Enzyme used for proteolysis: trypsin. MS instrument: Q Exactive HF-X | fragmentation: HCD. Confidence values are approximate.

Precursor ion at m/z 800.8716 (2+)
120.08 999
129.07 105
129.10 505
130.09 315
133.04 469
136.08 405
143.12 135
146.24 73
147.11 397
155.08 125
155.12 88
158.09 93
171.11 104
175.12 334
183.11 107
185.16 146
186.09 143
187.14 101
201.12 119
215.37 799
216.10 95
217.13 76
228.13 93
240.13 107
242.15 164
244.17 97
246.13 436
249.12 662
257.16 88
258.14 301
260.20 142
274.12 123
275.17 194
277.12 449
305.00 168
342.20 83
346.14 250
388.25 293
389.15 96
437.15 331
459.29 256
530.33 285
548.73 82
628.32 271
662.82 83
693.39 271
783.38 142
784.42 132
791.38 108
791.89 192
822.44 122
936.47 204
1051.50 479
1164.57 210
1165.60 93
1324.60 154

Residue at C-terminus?
The residue is lysine (K).

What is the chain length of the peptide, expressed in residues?
13 residues.

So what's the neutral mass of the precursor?
Evaluating 2 × (m/z − 1.00728) gives 1599.729 Da.

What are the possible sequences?
FEC[+57.0215]LDNEYAALQK 0.99

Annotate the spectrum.
120.08 → imm F
129.10 → y1-H2O
130.09 → y1-NH3
133.04 → imm C(cam)
136.08 → imm Y
147.11 → y1
242.15 → int(LQ)
246.13 → int(C[+57.0215]L-CO)
249.12 → a2
257.16 → y2-H2O
258.14 → y2-NH3
274.12 → int(C[+57.0215]L)
275.17 → y2
277.12 → b2
388.25 → y3
389.15 → int(C[+57.0215]LD)
437.15 → b3
459.29 → y4
530.33 → y5
662.82 → y11^2+
693.39 → y6
822.44 → y7
936.47 → y8
1051.50 → y9
1164.57 → y10
1324.60 → y11

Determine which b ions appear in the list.
b2 and b3.

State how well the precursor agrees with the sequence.
Computed m/z 800.8692, giving +3.0 ppm error.

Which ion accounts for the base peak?
At m/z 120.08: imm F, corresponding to the immonium ion of phenylalanine.

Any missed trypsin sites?
None were missed.